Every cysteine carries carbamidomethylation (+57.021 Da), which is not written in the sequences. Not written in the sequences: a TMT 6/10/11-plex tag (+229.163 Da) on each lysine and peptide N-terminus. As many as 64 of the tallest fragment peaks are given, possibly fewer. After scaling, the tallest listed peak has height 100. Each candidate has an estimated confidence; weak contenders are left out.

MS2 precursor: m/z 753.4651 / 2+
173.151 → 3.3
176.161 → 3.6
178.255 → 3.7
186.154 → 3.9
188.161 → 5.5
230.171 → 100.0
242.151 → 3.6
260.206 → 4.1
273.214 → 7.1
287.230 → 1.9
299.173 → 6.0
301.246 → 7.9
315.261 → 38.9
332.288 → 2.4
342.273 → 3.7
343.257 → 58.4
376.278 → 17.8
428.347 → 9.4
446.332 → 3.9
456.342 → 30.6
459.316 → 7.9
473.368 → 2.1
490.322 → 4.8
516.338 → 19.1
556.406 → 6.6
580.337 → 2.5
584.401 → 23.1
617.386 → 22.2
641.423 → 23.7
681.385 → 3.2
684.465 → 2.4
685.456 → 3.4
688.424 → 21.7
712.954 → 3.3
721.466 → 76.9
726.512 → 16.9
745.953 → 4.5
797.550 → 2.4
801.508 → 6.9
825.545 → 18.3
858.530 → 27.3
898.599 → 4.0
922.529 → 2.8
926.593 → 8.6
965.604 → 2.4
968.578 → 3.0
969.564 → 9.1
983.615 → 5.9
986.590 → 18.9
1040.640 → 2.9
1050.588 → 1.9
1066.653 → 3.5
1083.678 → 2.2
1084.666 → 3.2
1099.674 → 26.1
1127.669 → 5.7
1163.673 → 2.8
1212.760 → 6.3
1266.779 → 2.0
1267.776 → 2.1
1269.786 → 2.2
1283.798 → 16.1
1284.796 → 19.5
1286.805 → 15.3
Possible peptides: {"IIQGLATGM[+15.9949]K": 0.99}
Mods: oxidation on M9
Mass error: +6.9 ppm
Matched intensity: 77%
Bond coverage: 8 of 9
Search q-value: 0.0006
Source protein: Putative K(+)-stimulated pyrophosphate-energized sodium pump (hppA, B8FXV7)
Organism: Desulfitobacterium hafniense
Measured neutral mass: 1504.916 Da
Fragment matches:
| m/z | ion |
|---|---|
| 230.171 | intact tag |
| 242.151 | GLA internal |
| 299.173 | IQG internal |
| 315.261 | a1 |
| 343.257 | b1 |
| 376.278 | y1 |
| 428.347 | a2 |
| 456.342 | b2 |
| 459.316 | y2-CH4SO |
| 516.338 | y3-CH4SO |
| 556.406 | a3 |
| 580.337 | y3 |
| 584.401 | b3 |
| 617.386 | y4-CH4SO |
| 641.423 | b4 |
| 681.385 | y4 |
| 688.424 | y5-CH4SO |
| 721.466 | prec-CH4SO²⁺ |
| 797.550 | a6 |
| 801.508 | y6-CH4SO |
| 825.545 | b6 |
| 858.530 | y7-CH4SO |
| 898.599 | a7 |
| 922.529 | y7 |
| 926.593 | b7 |
| 965.604 | b8-H2O |
| 983.615 | b8 |
| 986.590 | y8-CH4SO |
| 1050.588 | y8 |
| 1066.653 | b9-CH4SO |
| 1099.674 | y9-CH4SO |
| 1163.673 | y9 |

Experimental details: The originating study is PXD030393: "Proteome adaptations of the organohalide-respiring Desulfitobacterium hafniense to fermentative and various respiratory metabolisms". The sample material stems from Desulfitobacterium hafniense DCB-2. Experimental condition: strain: DCB-2; material: cells; extract: OFF-Gel peptide fraction; fraction: 12. Digestion: trypsin. Spectra were recorded on Orbitrap Fusion Lumos using HCD fragmentation.